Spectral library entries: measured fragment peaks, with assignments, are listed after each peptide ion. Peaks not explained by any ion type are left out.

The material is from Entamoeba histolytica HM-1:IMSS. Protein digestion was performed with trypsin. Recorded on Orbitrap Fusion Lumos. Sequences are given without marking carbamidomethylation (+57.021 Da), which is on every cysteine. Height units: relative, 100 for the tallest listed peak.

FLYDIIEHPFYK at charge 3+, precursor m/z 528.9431
201.124|22 "DI-CO internal", 229.119|7 "DI internal", 233.165|100 "a2+", 235.120|5 "HP internal",
243.134|6 "IE internal", 245.129|9 "PF internal", 249.160|17 "LY-CO internal", 251.103|18 "YD-CO internal",
261.160|21 "b2+", 267.108|5 "EH internal", 277.155|5 "LY internal", 279.098|45 "YD internal",
310.176|20 "y2+", 380.194|8 "IEH internal", 392.181|27 "LYD internal", 408.192|7 "PFY internal",
457.247|8 "y3+", 467.245|7 "y7++", 523.786|14 "y8++", 536.287|4 "y4-H2O+",
554.297|75 "y4+", 581.304|7 "y9++", 691.355|18 "y5+", 802.391|7 "y6-H2O+",
820.399|26 "y6+", 933.482|42 "y7+", 1046.561|14 "y8+", 1161.596|24 "y9+"
Certainty: 99%

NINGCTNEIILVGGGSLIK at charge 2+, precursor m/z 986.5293
200.139|70 "a2+", 228.134|32 "b2+", 332.103|9 "NGC internal", 574.355|13 "y6+",
631.377|100 "y7+", 730.445|45 "y8+", 843.529|64 "y9+", 886.333|9 "b8-NH3+",
956.613|67 "y10+", 1069.696|35 "y11+", 1198.742|20 "y12+", 1312.785|22 "y13+",
1413.833|24 "y14+", 1630.884|24 "y16+", 1744.927|19 "y17+"
Certainty: 99%

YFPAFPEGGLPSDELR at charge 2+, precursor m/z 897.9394
175.119|12 "y1+", 283.144|13 "a2+", 311.139|9 "b2+", 316.165|24 "FPA internal",
417.247|7 "y3+", 451.234|6 "a4+", 479.229|10 "b4+", 585.293|15 "y11++",
658.827|11 "y12++", 716.356|17 "y6+", 742.874|6 "y14++", 943.482|17 "y9+",
1072.523|7 "y10+", 1169.578|100 "y11+", 1316.648|12 "y12+", 1484.737|13 "y14+"
Certainty: 99%

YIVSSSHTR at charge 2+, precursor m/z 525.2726
110.071|2 "imm H", 136.076|63 "imm Y", 159.113|2 "VS-CO internal", 175.119|5 "y1+",
185.165|4 "IV-CO internal", 187.108|2 "VS internal", 213.160|2 "IV internal", 249.160|82 "a2+",
276.167|2 "y2+", 277.155|32 "b2+", 294.148|1 "y5++", 337.664|6 "y6++",
376.221|1 "b3+", 387.199|7 "y7++", 396.196|1 "y3-NH3+", 413.226|3 "y3+",
443.742|2 "y8++", 500.258|5 "y4+", 587.290|16 "y5+", 656.310|3 "y6-H2O+",
657.294|4 "y6-NH3+", 674.321|59 "y6+", 755.378|6 "y7-H2O+", 756.370|5 "b7-H2O+",
773.389|100 "y7+", 886.471|8 "y8+"
Certainty: 99%

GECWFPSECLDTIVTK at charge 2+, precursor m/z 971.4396
159.092|12 "imm W", 187.071|6 "b2+", 248.161|9 "y2+", 290.081|4 "EC internal",
347.099|44 "b3+", 347.229|7 "y3+", 474.166|4 "PSEC internal", 494.183|6 "CWF internal",
505.187|9 "a4+", 533.181|7 "b4+", 561.361|9 "y5+", 587.251|4 "PSECL internal",
631.819|6 "y11++", 652.255|9 "a5+", 676.388|5 "y6+", 680.250|5 "b5+",
702.276|12 "PSECLD internal", 705.353|4 "y12++", 949.503|6 "y8+", 1078.544|4 "y9+",
1165.577|8 "y10+", 1244.620|5 "y11-H2O+", 1262.628|100 "y11+", 1409.698|21 "y12+",
1595.778|4 "y13+"
Certainty: 99%